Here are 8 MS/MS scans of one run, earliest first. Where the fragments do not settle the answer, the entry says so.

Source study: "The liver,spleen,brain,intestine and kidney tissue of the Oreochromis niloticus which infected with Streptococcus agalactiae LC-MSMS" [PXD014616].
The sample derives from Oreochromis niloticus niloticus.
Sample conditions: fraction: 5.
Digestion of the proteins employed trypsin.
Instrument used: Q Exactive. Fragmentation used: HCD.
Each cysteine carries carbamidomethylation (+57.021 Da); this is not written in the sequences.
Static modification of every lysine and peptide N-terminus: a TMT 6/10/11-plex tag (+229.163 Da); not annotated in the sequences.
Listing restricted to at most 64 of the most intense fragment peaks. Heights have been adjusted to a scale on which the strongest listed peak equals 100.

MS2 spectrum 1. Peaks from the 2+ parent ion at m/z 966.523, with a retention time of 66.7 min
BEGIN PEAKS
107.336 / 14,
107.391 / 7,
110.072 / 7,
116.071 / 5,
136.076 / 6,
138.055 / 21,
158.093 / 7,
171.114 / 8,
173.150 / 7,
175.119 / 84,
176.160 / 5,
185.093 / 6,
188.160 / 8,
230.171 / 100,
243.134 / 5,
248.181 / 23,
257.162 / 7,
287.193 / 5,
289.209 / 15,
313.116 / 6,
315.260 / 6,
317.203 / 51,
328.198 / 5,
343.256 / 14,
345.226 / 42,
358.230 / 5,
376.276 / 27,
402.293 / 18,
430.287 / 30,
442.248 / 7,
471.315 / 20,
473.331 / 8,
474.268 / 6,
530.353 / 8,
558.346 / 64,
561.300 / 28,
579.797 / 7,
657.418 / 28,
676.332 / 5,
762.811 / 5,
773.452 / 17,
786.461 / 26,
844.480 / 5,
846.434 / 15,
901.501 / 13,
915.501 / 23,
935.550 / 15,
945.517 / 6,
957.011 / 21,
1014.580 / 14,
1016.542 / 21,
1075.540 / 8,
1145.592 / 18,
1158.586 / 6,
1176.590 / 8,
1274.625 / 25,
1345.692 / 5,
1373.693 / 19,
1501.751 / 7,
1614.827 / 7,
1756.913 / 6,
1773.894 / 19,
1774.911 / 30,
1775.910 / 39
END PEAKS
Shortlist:
#1 SLQVEEGGESVLEAVR at M+1 | 0.99
Theoretical neutral mass: 1930.0210 Da | Backbone bonds with an ion: 10 of 15 | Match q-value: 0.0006 | Source protein: Guanine nucleotide-binding protein-like 3 (GNL3, I3KT91) | Species: Oreochromis niloticus | Order not fixed by the main ion series: G7-E9, S10-L12, A14-V15
Ion assignments: 175.119 (y1+) | 345.226 (y3+) | 474.268 (y4+) | 773.452 (y7+) | 1016.542 (y10+) | 1145.592 (y11+) | 1274.625 (y12+) | 1373.693 (y13+) | 1501.751 (y14+) | 1614.827 (y15+) | 317.203 (b1+) | 430.287 (b2+) | 558.346 (b3+) | 657.418 (b4+) | 786.461 (b5+) | 915.501 (b6+) | 1158.586 (b9+) | 1756.913 (b15+) | 158.093 (y1-NH3+) | 257.162 (y2-NH3+) | 328.198 (y3-NH3+) | 289.209 (a1+) | 402.293 (a2+) | 530.353 (a3+) | 957.011 (p-H2O++) | 171.114 (internal AV) | 243.134 (internal LE) | 230.171 (tag ion)

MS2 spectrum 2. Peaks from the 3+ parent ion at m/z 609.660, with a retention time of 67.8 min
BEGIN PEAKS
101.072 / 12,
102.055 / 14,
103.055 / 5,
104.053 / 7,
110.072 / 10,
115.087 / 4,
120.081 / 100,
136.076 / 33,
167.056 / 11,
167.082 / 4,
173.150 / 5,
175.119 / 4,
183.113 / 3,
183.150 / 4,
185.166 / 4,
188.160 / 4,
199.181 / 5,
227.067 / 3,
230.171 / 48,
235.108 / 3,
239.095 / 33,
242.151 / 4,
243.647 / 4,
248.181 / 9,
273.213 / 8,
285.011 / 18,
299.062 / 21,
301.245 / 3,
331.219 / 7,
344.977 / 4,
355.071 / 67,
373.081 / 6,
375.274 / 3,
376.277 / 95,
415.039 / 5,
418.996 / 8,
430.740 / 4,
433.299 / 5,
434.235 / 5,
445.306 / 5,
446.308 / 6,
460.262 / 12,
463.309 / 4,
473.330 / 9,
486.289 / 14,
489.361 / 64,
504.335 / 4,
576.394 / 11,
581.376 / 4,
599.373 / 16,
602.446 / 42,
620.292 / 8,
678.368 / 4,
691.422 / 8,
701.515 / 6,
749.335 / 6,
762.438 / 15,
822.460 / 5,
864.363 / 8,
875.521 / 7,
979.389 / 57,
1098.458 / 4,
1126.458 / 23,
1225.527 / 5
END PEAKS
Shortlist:
#1 TECEN(deam)DFVLIK | 0.99
Theoretical neutral mass: 1825.9537 Da | Backbone bonds with an ion: 10 of 10 | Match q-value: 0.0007 | Source protein: Keratin 8 (krt8, I3JRI8) | Species: Oreochromis niloticus | Order not fixed by the main ion series: none
Ion assignments: 376.277 (y1+) | 489.361 (y2+) | 602.446 (y3+) | 701.515 (y4+) | 331.219 (b1+) | 460.262 (b2+) | 620.292 (b3+) | 749.335 (b4+) | 864.363 (b5+) | 979.389 (b6+) | 1126.458 (b7+) | 1225.527 (b8+) | 1098.458 (a7+) | 102.055 (imm. E) | 120.081 (imm. F) | 230.171 (tag ion)

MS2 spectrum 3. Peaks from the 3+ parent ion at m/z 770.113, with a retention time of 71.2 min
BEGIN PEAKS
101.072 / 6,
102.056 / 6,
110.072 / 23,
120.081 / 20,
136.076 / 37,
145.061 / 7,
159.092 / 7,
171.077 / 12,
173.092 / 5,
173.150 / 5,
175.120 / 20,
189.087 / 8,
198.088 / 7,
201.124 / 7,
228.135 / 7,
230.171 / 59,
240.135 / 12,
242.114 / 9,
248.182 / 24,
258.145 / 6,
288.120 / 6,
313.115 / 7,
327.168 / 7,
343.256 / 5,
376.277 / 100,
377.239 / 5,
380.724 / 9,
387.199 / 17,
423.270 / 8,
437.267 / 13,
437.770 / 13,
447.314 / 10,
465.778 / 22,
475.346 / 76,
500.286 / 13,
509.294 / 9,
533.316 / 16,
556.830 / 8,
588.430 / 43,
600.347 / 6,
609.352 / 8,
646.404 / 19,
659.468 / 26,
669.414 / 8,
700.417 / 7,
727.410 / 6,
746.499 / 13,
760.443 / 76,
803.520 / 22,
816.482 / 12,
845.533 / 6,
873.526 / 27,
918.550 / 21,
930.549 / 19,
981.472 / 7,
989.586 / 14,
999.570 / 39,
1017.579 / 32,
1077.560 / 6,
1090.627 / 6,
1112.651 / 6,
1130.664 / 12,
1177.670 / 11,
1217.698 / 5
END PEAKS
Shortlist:
#1 TTTLNIGSISTADGSALVK at M+1 | 0.99
Theoretical neutral mass: 2306.3099 Da | Backbone bonds with an ion: 16 of 18 | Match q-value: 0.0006 | Source protein: Ribosomal RNA-processing protein 43 (EXOSC8, A0A669EEK8) | Species: Oreochromis niloticus | Order not fixed by the main ion series: T1-T3
Ion assignments: 376.277 (y1+) | 475.346 (y2+) | 588.430 (y3+) | 659.468 (y4+) | 746.499 (y5+) | 803.520 (y6+) | 918.550 (y7+) | 989.586 (y8+) | 1090.627 (y9+) | 1177.670 (y10+) | 533.316 (b3+) | 646.404 (b4+) | 760.443 (b5+) | 873.526 (b6+) | 930.549 (b7+) | 1017.579 (b8+) | 1130.664 (b9+) | 1217.698 (b10+) | 999.570 (b8-H2O+) | 1112.651 (b9-H2O+) | 845.533 (a6+) | 145.061 (internal GS) | 171.077 (internal ST-H2O) | 173.092 (internal TA) | 189.087 (internal ST) | 201.124 (internal SI) | 228.135 (internal LN) | 240.135 (internal IGS-H2O) | 258.145 (internal IGS) | 288.120 (internal TAD) | 230.171 (tag ion)

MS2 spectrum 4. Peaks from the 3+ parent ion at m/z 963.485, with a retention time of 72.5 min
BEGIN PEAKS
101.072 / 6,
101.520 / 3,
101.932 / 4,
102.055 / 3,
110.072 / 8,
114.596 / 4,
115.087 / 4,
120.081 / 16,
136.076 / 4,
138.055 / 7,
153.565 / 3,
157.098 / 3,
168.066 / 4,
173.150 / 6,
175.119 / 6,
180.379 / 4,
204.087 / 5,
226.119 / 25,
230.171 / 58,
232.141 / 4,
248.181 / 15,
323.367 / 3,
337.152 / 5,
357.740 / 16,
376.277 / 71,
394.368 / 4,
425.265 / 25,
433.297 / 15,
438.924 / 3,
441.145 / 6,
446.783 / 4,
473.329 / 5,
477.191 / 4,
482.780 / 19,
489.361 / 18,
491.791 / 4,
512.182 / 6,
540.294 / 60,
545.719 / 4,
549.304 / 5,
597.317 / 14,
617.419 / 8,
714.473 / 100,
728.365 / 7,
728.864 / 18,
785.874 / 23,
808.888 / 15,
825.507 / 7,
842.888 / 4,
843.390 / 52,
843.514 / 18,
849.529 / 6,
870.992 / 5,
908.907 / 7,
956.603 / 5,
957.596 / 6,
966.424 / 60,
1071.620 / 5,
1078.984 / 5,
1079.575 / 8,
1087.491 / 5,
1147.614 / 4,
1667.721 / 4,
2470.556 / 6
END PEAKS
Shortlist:
#1 KFDDDNFDDDMDIEPQLK at M+1 | 0.99
Theoretical neutral mass: 2886.4202 Da | Backbone bonds with an ion: 14 of 17 | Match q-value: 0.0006 | Source protein: Ribosomal RNA processing 12 homolog (RRP12, I3JSX8) | Species: Oreochromis niloticus | Order not fixed by the main ion series: K1-D3, F7-D8
Ion assignments: 376.277 (y1+) | 489.361 (y2+) | 617.419 (y3+) | 714.473 (y4+) | 357.740 (y4++) | 843.514 (y5+) | 956.603 (y6+) | 1071.620 (y7+) | 849.529 (b3+) | 425.265 (b3++) | 482.780 (b4++) | 1079.575 (b5+) | 540.294 (b5++) | 597.317 (b6++) | 728.365 (b8++) | 785.874 (b9++) | 843.390 (b10++) | 908.907 (b11++) | 966.424 (b12++) | 1087.491 (b14++) | 825.507 (y5-H2O+) | 1078.984 (b14-NH3++) | 226.119 (internal PQ) | 101.072 (imm. Q) | 102.055 (imm. E) | 120.081 (imm. F) | 230.171 (tag ion) | 728.864 (b8++ iso1)

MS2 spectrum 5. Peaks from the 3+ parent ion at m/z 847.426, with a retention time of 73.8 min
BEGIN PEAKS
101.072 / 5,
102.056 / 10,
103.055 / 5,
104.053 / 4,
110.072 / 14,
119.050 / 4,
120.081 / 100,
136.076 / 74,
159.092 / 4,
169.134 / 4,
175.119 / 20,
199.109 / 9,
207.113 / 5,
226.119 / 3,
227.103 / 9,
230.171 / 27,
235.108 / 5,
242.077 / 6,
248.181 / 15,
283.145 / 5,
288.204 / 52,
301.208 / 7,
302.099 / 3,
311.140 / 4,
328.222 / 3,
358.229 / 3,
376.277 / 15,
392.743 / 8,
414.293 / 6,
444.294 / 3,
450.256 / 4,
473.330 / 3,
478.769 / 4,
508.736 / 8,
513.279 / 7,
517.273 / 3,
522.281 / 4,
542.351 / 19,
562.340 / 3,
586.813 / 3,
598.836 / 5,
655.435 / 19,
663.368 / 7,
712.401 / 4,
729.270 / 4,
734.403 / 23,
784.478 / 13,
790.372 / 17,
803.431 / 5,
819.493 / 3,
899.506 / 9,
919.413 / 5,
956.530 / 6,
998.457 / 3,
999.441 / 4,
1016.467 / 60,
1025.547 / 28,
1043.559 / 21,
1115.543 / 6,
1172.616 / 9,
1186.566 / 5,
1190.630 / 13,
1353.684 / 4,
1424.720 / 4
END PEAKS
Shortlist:
#1 ALQLEDGSFYAVPEGSENDIR at M+1 | 0.99
Theoretical neutral mass: 2538.2441 Da | Backbone bonds with an ion: 17 of 20 | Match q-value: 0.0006 | Source protein: Geranylgeranyl transferase type-1 subunit beta (PGGT1B, A0A669BQ99) | Species: Oreochromis niloticus | Order not fixed by the main ion series: G15-E17, N18-D19
Ion assignments: 175.119 (y1+) | 288.204 (y2+) | 517.273 (y4+) | 790.372 (y7+) | 919.413 (y8+) | 1016.467 (y9+) | 508.736 (y9++) | 1115.543 (y10+) | 1186.566 (y11+) | 301.208 (b1+) | 414.293 (b2+) | 542.351 (b3+) | 655.435 (b4+) | 784.478 (b5+) | 899.506 (b6+) | 956.530 (b7+) | 1043.559 (b8+) | 1190.630 (b9+) | 1353.684 (b10+) | 1424.720 (b11+) | 998.457 (y9-H2O+) | 1025.547 (b8-H2O+) | 1172.616 (b9-H2O+) | 199.109 (internal PE-CO) | 207.113 (internal SF-CO) | 227.103 (internal PE) | 235.108 (internal SF) | 283.145 (internal FY-CO) | 302.099 (internal EDG) | 311.140 (internal FY) | 101.072 (imm. Q) | 102.056 (imm. E) | 120.081 (imm. F) | 136.076 (imm. Y) | 230.171 (tag ion)

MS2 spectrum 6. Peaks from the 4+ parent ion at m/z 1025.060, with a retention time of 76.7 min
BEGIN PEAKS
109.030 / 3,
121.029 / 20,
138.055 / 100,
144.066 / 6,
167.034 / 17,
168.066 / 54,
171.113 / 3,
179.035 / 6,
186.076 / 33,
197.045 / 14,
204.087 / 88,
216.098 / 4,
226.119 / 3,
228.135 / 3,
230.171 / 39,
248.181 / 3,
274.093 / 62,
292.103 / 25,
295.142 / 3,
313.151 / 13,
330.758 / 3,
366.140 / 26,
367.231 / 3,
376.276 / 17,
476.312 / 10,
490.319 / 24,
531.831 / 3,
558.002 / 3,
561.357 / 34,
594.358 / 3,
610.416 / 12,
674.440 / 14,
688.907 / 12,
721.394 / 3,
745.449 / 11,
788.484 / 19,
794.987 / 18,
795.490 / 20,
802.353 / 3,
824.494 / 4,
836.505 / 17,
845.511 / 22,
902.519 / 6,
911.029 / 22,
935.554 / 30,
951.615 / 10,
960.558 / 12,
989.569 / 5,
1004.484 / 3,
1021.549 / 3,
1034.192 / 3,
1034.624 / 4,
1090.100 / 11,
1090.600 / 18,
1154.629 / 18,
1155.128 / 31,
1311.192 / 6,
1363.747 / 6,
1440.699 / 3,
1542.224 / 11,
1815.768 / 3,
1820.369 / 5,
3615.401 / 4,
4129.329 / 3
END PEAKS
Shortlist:
#1 HNIKPQEALVTMVGSDEPTN(deam)LNTNVFNLANK | 0.55
#2 HNIKPQEALVTMVGSDEPTNLNTNVFNLANK at M+1 | 0.30
Source protein: Regulator of G protein signaling 14a (rgs14b, I3K5K4) | Species: Oreochromis niloticus
Ion assignments (best match): 376.276 (y1+) | 490.319 (y2+) | 561.357 (y3+) | 674.440 (y4+) | 788.484 (y5+) | 935.554 (y6+) | 1034.624 (y7+) | 1363.747 (y10+) | 367.231 (b1+) | 594.358 (b3+) | 951.615 (b4+) | 476.312 (b4++) | 688.907 (b8++) | 745.449 (b9++) | 794.987 (b10++) | 845.511 (b11++) | 911.029 (b12++) | 960.558 (b13++) | 1090.100 (b16++) | 1154.629 (b17++) | 1311.192 (b20++) | 836.505 (b11-H2O++) | 902.519 (b12-NH3++) | 230.171 (tag ion) | 795.490 (b10++ iso1) | 1090.600 (b16++ iso1) | 1155.128 (b17++ iso1)

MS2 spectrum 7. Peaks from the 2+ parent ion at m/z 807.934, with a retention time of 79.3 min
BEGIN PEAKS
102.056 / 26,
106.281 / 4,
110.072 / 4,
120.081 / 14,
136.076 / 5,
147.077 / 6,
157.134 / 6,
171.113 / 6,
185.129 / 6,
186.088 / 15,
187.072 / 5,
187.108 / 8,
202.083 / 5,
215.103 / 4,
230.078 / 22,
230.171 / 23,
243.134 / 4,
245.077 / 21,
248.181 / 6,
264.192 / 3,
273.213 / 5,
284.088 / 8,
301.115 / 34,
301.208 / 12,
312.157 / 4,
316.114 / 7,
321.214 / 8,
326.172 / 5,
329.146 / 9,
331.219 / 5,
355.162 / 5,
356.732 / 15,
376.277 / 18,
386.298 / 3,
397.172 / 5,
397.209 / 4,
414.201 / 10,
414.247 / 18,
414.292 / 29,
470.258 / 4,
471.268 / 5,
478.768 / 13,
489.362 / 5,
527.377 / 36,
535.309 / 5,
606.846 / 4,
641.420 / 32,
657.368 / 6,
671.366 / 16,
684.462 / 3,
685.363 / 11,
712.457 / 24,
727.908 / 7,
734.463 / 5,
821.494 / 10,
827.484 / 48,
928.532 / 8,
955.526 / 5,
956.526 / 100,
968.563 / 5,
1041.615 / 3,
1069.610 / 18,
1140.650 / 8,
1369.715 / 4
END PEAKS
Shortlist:
#1 ALINADELANDVAG | 0.99
Theoretical neutral mass: 1613.8464 Da | Backbone bonds with an ion: 11 of 13 | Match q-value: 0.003 | Source protein: Spectrin alpha chain, non-erythrocytic 1 (SPTAN1, I3JZ89) | Species: Oreochromis niloticus | Order not fixed by the main ion series: N10-D11, A13-G14
Ion assignments: 147.077 (y2+) | 301.208 (b1+) | 414.292 (b2+) | 527.377 (b3+) | 641.420 (b4+) | 712.457 (b5+) | 827.484 (b6+) | 956.526 (b7+) | 1069.610 (b8+) | 1140.650 (b9+) | 1369.715 (b11+) | 273.213 (a1+) | 386.298 (a2+) | 684.462 (a5+) | 928.532 (a7+) | 1041.615 (a8+) | 157.134 (internal LA-CO) | 171.113 (internal VA) | 185.129 (internal LA) | 186.088 (internal NA) | 187.072 (internal AD) | 187.108 (internal DV-CO) | 202.083 (internal ND-CO) | 215.103 (internal DV) | 230.078 (internal ND) | 243.134 (internal EL) | 245.077 (internal DE) | 301.115 (internal NAD) | 316.114 (internal ADE) | 329.146 (internal NDV) | 414.201 (internal INAD) | 102.056 (imm. E) | 230.171 (tag ion)

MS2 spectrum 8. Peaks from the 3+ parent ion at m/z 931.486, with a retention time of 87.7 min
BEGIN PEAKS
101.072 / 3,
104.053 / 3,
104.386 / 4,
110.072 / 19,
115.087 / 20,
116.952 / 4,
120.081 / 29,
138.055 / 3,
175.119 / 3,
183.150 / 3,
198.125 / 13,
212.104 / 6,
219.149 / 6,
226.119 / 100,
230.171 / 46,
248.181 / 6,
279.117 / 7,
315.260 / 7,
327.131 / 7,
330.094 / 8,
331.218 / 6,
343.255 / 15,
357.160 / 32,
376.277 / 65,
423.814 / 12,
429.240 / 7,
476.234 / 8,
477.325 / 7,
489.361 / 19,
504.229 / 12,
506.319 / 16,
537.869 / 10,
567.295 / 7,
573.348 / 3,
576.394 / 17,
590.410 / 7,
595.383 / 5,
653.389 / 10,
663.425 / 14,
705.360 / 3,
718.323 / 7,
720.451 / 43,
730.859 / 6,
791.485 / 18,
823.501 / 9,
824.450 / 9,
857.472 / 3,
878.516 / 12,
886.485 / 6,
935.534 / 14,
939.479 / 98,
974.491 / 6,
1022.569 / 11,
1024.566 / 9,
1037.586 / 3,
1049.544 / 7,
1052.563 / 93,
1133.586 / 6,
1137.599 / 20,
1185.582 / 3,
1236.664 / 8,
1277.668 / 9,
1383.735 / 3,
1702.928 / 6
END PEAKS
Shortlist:
#1 IYFGNDIPQMFVDSGSAGSSIK at M+1 | 0.99
Theoretical neutral mass: 2790.4304 Da | Backbone bonds with an ion: 19 of 21 | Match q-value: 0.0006 | Source protein: ER lipid raft associated 2 (ERLIN2, A0A669B771) | Species: Oreochromis niloticus | Order not fixed by the main ion series: G4-N5, P8-Q9
Ion assignments: 376.277 (y1+) | 489.361 (y2+) | 576.394 (y3+) | 663.425 (y4+) | 720.451 (y5+) | 791.485 (y6+) | 878.516 (y7+) | 935.534 (y8+) | 1022.569 (y9+) | 1137.599 (y10+) | 1236.664 (y11+) | 1383.735 (y12+) | 343.255 (b1+) | 506.319 (b2+) | 653.389 (b3+) | 824.450 (b5+) | 939.479 (b6+) | 1052.563 (b7+) | 1277.668 (b9+) | 315.260 (a1+) | 1024.566 (a7+) | 198.125 (internal PQ-CO) | 226.119 (internal PQ) | 279.117 (internal MF) | 357.160 (internal PQM) | 504.229 (internal PQMF) | 718.323 (internal PQMFVD) | 101.072 (imm. Q) | 104.053 (imm. M) | 120.081 (imm. F) | 230.171 (tag ion)